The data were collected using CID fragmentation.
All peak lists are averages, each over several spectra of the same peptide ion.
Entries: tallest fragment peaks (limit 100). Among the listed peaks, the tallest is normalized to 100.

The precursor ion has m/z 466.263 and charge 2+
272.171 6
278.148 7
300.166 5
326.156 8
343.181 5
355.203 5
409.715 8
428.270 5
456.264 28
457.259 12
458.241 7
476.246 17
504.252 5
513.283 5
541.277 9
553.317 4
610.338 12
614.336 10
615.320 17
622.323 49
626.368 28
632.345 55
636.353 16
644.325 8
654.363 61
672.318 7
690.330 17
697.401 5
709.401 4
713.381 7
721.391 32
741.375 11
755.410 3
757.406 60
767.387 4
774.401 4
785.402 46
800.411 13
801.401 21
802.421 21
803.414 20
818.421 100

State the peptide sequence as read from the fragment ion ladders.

The precursor, m/z 466.263 with charge state 2+, has neutral mass 930.511 Da.

y ions read from the C-terminal end; the starting point is water plus a proton (19.018):
y2 278.148: +259.130 = a gap (could be C + R, or K + M, in either order)
y4 476.246: +198.098 = a gap (could be P + T, in either order)
y5 632.345: +156.099 = R
y6 818.421: +186.076 = W
Gap from the last y ion to MH+: 113.10 = L/I

Reading from the N-terminal end, the b series starts at a proton (1.007):
b2 300.166: +299.159 = a gap (could be L/I + W, in either order)
b3 456.264: +156.098 = R
b4 553.317: +97.053 = P
b5 654.363: +101.046 = T
b6 785.402: +131.039 = M
What is left from the last b ion to MH+ less water: 128.11 = K

The matched peptide reads LWRPTMK and has a calculated mass of 930.511 Da. Telling L from I takes more than these masses.

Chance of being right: 99%
Assigned peaks: y6 (818.421), b5 (654.363), a6 (757.406), y5 (632.345), b6 (785.402), a5 (626.368), b3 (456.264), y6-NH3 (801.401), y5-NH3 (615.320), y4 (476.246), b5-H2O (636.353), y6-H2O (800.411), y5-H2O (614.336), internal-WRPT (541.277), y6++ (409.715), y4-H2O (458.241), y2 (278.148), a2 (272.171), internal-WR (343.181), b2 (300.166), internal-RPT (355.203), a3 (428.270), b6-H2O (767.387), b4 (553.317)